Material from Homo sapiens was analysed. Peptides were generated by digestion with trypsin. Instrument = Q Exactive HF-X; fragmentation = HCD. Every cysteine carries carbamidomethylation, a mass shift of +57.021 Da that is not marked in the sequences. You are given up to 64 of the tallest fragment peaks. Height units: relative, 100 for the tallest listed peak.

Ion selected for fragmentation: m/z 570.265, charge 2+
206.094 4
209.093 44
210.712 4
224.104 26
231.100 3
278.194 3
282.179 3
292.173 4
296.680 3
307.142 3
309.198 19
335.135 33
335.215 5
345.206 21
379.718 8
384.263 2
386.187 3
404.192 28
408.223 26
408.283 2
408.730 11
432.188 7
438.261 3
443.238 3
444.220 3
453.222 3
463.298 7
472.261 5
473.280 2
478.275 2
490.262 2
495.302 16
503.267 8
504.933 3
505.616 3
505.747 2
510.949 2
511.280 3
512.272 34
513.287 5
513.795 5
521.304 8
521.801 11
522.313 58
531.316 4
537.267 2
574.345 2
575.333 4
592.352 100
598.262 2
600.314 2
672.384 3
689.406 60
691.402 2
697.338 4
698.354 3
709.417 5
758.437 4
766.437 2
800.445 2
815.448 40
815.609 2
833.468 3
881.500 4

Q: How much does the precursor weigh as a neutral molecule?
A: 1138.515 Da; that is (m/z − 1.00728) times 2.

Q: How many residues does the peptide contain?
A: Peptide length = 10 residues.

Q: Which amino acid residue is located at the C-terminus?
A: R (arginine).

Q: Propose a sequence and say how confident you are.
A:
- EPGS[Phospho]PPSVQR[Label:13C(6)] - very high, 99%

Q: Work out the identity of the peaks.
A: 309.20 is y2 | 495.30 is y4 | 592.35 is y5 | 296.68 is y5++ | 689.41 is y6 | 345.21 is y6++ | 505.75 is y9++ | 292.17 is y2-NH3 | 478.28 is y4-NH3 | 574.35 is y5-H2O | 672.38 is y6-NH3 | 379.72 is y7-H3PO4++ | 815.45 is y8-H3PO4 | 209.09 is b2-H2O

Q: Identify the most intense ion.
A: The peak at m/z 592.352 comes from y5, that is, the last 5 residues (PSVQR), charge 1+.